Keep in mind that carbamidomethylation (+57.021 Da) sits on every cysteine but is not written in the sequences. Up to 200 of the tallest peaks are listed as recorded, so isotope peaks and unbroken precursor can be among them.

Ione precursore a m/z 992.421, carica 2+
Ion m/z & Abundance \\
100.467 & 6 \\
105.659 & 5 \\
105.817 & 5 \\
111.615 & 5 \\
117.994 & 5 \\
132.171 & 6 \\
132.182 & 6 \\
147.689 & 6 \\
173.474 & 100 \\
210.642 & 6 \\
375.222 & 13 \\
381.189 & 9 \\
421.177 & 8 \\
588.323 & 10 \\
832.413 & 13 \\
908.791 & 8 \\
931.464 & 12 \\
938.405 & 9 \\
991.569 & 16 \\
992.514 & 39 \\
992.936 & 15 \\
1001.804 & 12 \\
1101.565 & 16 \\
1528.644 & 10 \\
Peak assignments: y3 at 375.222; y7 at 832.413; y8 at 931.464; y10 at 1101.565
Call: MMDNM[+15.9949]DEGIVDENVLDK, low; or MM[+15.9949]DNMDEGIVDENVLDK, very low; or M[+15.9949]MDNMDEGIVDENVLDK, very low
Precursor neutral mass: 1982.827 Da

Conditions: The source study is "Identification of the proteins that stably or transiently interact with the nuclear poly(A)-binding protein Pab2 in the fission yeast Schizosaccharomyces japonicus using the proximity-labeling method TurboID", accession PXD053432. In terms of species, the sample is from Schizosaccharomyces japonicus. Conditions of this sample: material: vegetative cells; genotype: Pab2-TurboID fusion; treatment: bait: Pab2-TurboID proximity labeling; extract: streptavidin enrichment of biotinylated proteins. Protein cleavage by trypsin. Data were collected with HCD fragmentation on Orbitrap Fusion.